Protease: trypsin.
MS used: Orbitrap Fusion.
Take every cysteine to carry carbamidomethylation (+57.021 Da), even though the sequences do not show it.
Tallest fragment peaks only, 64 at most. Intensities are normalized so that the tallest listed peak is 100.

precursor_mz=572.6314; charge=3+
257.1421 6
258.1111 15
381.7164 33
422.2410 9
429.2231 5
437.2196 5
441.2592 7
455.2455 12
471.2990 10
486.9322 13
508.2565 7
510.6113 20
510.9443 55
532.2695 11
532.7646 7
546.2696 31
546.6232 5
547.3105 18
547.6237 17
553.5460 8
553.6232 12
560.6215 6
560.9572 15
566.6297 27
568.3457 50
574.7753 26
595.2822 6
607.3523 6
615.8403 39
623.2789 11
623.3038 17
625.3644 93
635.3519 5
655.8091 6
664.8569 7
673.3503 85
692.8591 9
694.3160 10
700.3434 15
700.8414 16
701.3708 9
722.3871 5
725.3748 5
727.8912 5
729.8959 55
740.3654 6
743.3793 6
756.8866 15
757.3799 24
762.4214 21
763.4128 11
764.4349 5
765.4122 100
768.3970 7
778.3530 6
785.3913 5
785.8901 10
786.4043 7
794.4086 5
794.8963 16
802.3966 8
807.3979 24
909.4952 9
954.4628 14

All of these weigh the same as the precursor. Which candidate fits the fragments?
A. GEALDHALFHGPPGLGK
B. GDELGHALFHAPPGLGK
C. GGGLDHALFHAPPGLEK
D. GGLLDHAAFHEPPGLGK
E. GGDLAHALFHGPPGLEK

Best fit: A
b and y ions matched to peaks: 23 for A, 7 for B, 1 for C, 7 for D and 1 for E.

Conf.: firm
Annotated peaks:
y5 471.2990
y6 568.3457
y7 625.3644
y8 762.4214
y8++ 381.7164
y9 909.4952
y9++ 455.2455
y11++ 547.3105
y12++ 615.8403
y13++ 673.3503
y14++ 729.8959
y14+++ 486.9322
y15++ 765.4122
y15+++ 510.6113
y16+++ 553.6232
b3 258.1111
b6 623.2789
b7 694.3160
b8 807.3979
b9 954.4628
b10++ 546.2696
b11++ 574.7753
b12++ 623.3038
b14++ 700.3434
b15++ 756.8866
b16++ 785.3913
a6 595.2822
prec-H2O+++ 566.6297
int(PPGLG) 422.2410
b14++ iso1 700.8414